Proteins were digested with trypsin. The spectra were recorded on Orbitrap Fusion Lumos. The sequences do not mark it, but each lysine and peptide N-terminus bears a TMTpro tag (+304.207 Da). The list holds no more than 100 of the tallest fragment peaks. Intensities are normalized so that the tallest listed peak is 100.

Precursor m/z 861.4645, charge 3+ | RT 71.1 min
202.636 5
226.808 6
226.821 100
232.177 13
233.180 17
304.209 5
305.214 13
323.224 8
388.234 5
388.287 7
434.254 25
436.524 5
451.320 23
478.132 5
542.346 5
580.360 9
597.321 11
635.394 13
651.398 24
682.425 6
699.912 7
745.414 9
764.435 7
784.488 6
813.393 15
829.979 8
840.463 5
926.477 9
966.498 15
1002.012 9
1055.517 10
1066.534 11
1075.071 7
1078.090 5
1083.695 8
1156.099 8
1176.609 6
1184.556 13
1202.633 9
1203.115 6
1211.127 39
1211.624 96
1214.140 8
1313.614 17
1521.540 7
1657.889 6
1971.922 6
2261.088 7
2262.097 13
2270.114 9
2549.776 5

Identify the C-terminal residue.
K = lysine.

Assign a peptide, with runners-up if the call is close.
Q[Deamidated]YSELEEEWKAEK - 0.99

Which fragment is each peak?
305.214 → whole tag
434.254 → b1
451.320 → y1
542.346 → y4++
580.360 → y2
597.321 → b2
635.394 → y5++
651.398 → y3
699.912 → y6++
764.435 → y7++
813.393 → b4
926.477 → b5
966.498 → b10++
1002.012 → b11++
1055.517 → b6
1066.534 → b12++
1075.071 → y12++
1083.695 → y4
1184.556 → b7
1313.614 → b8

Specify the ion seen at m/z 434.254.
The peak at m/z 434.254 is b1: the first residue (Q), charge 1+.